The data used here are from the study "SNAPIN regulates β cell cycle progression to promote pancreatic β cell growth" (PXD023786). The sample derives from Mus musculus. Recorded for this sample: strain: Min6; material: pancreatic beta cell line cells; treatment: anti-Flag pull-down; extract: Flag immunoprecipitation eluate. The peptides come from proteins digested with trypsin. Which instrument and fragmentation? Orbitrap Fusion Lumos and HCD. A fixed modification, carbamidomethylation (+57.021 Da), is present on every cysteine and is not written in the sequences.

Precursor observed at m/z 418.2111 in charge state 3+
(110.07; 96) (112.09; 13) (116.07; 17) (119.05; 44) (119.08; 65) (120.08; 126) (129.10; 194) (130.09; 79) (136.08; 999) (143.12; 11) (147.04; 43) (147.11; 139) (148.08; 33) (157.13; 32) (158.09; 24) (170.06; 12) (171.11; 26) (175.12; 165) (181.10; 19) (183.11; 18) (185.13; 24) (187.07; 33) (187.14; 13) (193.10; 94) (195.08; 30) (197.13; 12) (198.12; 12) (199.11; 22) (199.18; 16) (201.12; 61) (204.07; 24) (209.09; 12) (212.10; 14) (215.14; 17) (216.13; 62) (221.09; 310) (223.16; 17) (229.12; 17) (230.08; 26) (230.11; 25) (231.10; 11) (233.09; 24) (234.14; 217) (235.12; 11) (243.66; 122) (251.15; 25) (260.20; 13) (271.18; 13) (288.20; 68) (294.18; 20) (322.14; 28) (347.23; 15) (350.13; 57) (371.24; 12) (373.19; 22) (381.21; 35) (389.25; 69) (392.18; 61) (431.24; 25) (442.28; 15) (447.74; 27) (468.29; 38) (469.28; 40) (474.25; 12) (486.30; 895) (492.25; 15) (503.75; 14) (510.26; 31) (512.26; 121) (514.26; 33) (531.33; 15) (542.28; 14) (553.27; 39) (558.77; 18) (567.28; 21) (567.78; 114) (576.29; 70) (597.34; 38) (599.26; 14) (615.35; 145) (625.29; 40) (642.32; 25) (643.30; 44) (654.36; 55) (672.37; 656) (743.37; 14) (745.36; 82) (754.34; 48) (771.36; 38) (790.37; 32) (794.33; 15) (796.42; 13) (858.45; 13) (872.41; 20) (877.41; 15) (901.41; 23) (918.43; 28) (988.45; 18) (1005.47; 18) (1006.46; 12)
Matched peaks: 147.11 -> y1 +K | 234.14 -> y2 +S | 381.21 -> y3 +F | 510.26 -> y4 +E | 625.29 -> y5 +D | 447.74 -> y7^2 +RL | 512.26 -> y8^2 +E | 576.29 -> y9^2 +Q | 230.11 -> b2 +TQ | 743.37 -> b6 | 872.41 -> b7 +E | 129.10 -> y1-H2O | 130.09 -> y1-NH3 | 216.13 -> y2-H2O | 492.25 -> y4-H2O | 567.28 -> y9-H2O^2 | 567.78 -> y9-NH3^2 | 212.10 -> b2-H2O | 112.09 -> immonium R-NH3 | 120.08 -> immonium F
ID: TQERLDEFSK
P(correct): 0.99
Alternative assignments: nothing close
PTMs: none
Molecular formula: C53H85N15O20
Theoretical neutral mass: 1251.6095 Da
Error: +1.5 ppm
Matched intensity: 20%
Cleavages seen: 8 of 9
Stretches of unproven order: R4-L5
Probably co-isolated: YGEPTLR (2+, m/z 418.22): 175.12 -> y1 | 221.09 -> b2 | 288.20 -> y2 | 350.13 -> b3 | 389.25 -> y3 | 486.30 -> y4 | 615.35 -> y5 | 672.37 -> y6